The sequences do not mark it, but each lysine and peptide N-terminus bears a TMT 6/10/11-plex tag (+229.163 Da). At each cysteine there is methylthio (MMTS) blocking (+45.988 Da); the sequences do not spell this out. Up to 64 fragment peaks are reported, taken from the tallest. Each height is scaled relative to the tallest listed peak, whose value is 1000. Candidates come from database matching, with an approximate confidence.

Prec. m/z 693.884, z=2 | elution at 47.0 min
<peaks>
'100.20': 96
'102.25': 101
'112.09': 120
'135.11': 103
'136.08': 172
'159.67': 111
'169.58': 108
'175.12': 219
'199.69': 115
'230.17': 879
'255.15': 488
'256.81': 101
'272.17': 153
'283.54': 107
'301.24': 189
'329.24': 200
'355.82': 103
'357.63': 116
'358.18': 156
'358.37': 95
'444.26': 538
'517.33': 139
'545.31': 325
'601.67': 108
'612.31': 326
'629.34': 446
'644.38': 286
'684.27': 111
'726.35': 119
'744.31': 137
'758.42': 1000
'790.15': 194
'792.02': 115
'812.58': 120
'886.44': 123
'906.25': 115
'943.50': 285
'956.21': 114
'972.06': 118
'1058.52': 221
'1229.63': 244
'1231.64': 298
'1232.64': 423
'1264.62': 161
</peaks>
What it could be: {"VDTVNPPYPR": 0.99}
Modified residues: only the fixed ones
Chemical formula: C60[13C]4H100N15[15N]O18
Theoretical neutral mass: 1385.7506 Da
Taxon: Oryctolagus cuniculus
Measured neutral mass: 1385.753 Da
Residues whose order the peaks leave open: P6-Y8
Matched peaks: immonium R-NH3 (112.09), immonium Y (136.08), y1 (175.12), intact tag (230.17), y2-NH3 (255.15), y2 (272.17), a1 (301.24), b1 (329.24), int PPY (358.18), b2 (444.26), b3 (545.31), y5-NH3 (612.31), y5 (629.34), b4 (644.38), y6-NH3 (726.35), b5 (758.42), y8 (943.50), y9 (1058.52)

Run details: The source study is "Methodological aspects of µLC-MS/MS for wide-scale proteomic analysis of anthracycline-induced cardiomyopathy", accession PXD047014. Sampled organism(s): Oryctolagus cuniculus. Sample conditions: strain: New Zealand White; material: left ventricular myocardium; tmt channels: daunorubicin-treated and saline control, 3 animals each. The proteins underwent trypsin digestion. For these measurements the instrument was Q Exactive and fragmentation was done by HCD.